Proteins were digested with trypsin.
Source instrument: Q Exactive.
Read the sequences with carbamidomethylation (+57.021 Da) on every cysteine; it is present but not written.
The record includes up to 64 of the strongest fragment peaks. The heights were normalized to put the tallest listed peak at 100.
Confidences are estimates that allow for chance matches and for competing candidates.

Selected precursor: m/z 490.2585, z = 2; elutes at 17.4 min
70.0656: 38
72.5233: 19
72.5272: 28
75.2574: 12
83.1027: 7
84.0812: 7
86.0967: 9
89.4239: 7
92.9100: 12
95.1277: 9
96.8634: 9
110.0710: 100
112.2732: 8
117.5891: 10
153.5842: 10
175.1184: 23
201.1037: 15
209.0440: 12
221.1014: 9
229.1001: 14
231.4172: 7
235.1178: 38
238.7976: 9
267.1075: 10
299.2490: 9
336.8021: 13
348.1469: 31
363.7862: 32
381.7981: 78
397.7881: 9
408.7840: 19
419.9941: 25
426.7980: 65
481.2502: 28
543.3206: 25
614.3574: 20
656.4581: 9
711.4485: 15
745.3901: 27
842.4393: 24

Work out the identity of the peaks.
70.0656 immonium P, 86.0967 immonium L/I, 110.0710 immonium H, 175.1184 y1, 201.1037 int. PM-CO, 229.1001 int. PM, 235.1178 b2, 348.1469 b3-H2O, 481.2502 precursor-H2O^2+, 543.3206 y5, 614.3574 y6, 745.3901 y7, 842.4393 y8

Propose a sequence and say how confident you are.
- HPMAPALSR [0.99]

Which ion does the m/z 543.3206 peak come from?
The ion at m/z 543.3206 is y5, corresponding to the last 5 residues (PALSR), charge 1+.